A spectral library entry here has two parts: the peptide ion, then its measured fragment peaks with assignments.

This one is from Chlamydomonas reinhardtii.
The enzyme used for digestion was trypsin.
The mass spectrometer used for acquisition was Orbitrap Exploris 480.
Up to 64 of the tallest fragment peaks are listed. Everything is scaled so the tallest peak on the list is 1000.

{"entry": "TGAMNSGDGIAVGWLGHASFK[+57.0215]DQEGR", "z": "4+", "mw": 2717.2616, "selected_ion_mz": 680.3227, "mz_values": [195.088, 202.083, 216.099, 216.114, 221.085, 225.043, 228.134, 230.114, 232.141, 244.108, 246.091, 266.125, 295.104, 297.156, 299.062, 308.173, 489.243, 549.605, 584.260, 604.270, 616.294, 616.796, 644.806, 645.307, 682.285, 682.424, 691.417, 701.341, 701.849, 773.288, 774.279, 788.442, 789.377, 791.302, 794.383, 794.890, 815.392, 822.898, 823.400, 823.901, 865.435, 872.432, 872.935, 900.442, 904.381, 907.952, 908.453, 908.954, 936.456, 937.455, 994.011, 1023.488, 1024.489, 1064.505, 1079.518, 1080.523, 1094.524, 1095.527, 1123.553, 1231.575, 1232.587, 1233.588, 1288.604, 1289.609], "intensity_values": [159, 105, 85, 140, 201, 155, 103, 699, 235, 250, 100, 104, 104, 90, 87, 101, 326, 91, 106, 221, 194, 252, 270, 418, 378, 536, 102, 141, 353, 90, 149, 88, 98, 154, 102, 179, 134, 268, 817, 1000, 88, 105, 369, 117, 98, 190, 543, 773, 101, 146, 114, 380, 384, 164, 95, 111, 356, 507, 85, 92, 112, 112, 231, 339], "assignment": ["", "", "", "", "", "", "AVG internal", "b3", "y2", "", "", "GHA internal", "", "", "", "LGH internal", "y4", "", "", "y5", "y10 2+", "y10 2+ iso1", "y11 2+", "y11 2+ iso1", "", "", "", "y12 2+", "", "b9-H2O", "b9-NH3", "", "y6", "b9", "y13 2+", "y13 2+ iso1", "", "y14 2+", "", "", "", "y15 2+", "", "", "b10", "y16 2+", "", "", "y7", "", "", "y8", "y8 iso1", "", "", "", "y9", "", "", "y10", "y10 iso1", "y10 iso2", "y11", "y11 iso1"]}
Assignment confidence: fairly confident